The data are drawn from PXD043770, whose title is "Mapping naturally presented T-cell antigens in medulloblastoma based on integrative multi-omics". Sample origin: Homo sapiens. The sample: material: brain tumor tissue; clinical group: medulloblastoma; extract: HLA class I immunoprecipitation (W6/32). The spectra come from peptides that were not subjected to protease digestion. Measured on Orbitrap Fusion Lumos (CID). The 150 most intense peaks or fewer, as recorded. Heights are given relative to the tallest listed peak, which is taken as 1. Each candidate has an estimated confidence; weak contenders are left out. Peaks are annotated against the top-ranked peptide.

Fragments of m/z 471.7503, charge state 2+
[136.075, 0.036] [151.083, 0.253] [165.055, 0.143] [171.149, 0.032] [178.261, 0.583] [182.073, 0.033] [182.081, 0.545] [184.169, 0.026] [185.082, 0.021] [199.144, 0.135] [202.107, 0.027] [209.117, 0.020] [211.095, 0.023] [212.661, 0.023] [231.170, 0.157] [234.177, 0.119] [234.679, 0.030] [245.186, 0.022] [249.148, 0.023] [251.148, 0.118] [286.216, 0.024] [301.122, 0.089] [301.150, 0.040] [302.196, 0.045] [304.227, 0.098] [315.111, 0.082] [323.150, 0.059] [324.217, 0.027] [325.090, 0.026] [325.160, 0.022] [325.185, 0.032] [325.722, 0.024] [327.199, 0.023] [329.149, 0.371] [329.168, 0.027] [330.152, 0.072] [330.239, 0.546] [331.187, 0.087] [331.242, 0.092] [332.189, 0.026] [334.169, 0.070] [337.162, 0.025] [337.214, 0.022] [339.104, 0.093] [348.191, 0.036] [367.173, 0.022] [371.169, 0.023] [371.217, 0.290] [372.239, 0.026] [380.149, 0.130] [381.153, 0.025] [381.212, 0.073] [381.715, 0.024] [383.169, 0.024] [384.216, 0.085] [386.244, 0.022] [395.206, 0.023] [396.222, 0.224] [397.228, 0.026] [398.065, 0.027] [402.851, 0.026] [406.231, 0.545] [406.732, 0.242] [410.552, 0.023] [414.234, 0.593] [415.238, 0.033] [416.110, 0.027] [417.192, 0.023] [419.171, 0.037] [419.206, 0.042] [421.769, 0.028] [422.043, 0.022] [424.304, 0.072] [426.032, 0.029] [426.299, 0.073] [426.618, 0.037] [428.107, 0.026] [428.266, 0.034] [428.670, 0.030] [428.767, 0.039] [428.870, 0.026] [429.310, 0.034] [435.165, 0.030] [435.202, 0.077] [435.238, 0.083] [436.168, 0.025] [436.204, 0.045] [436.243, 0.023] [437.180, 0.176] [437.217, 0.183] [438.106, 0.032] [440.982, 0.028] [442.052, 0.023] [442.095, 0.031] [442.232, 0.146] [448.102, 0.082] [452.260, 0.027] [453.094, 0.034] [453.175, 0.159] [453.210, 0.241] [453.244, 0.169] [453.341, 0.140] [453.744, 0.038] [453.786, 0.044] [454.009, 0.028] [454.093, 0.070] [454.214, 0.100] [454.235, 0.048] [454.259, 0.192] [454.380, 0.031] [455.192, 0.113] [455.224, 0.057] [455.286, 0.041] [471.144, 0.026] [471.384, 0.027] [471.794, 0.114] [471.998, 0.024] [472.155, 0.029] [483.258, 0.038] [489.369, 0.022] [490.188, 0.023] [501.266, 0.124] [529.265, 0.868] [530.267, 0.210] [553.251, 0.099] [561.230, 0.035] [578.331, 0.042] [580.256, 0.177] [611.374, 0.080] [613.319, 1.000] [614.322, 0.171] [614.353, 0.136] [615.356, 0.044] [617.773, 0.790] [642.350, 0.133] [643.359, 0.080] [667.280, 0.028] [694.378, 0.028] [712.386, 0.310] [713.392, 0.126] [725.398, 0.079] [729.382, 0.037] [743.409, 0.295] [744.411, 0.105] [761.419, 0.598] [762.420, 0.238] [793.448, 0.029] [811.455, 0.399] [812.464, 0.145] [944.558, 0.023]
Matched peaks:
- y1 +Y, 182.081
- y2 +F, 329.149
- y3 +L, 442.232
- y4 +S, 529.265
- y5 +L, 642.350
- y6 +S, 729.382
- b4, 301.150
- b5 +L, 414.234
- b6 +S, 501.266
- b7 +L, 614.353
- b8 +F, 761.419
- b5-18, 396.222
- b6-18, 483.258
- b8-18, 743.409
- int(SLF), 348.191
- imm(Y), 136.075
- y2 M+1, 330.152
- b5-18 M+1, 397.228
- b5 M+1, 415.238
- y4 M+1, 530.267
- b7 M+1, 615.356
- y5 M+1, 643.359
- b8-18 M+1, 744.411
- b8 M+1, 762.420
Match: AAASLSLFY (prob. 0.98)
Molecular formula: C45H67N9O13 | Precursor error: +0.2 ppm | Matched intensity: 30% | Backbone bonds with an ion: 6 of 8 | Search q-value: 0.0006 | Source protein: Laminin subunit alpha-5 (LAMA5, O15230)
Probable second peptide in the scan: SESPIVVVL, charge 2, m/z 471.78; its peaks: y2 231.170, y3 330.239, y4 429.310, b6 613.319, b7 712.386, b8 811.455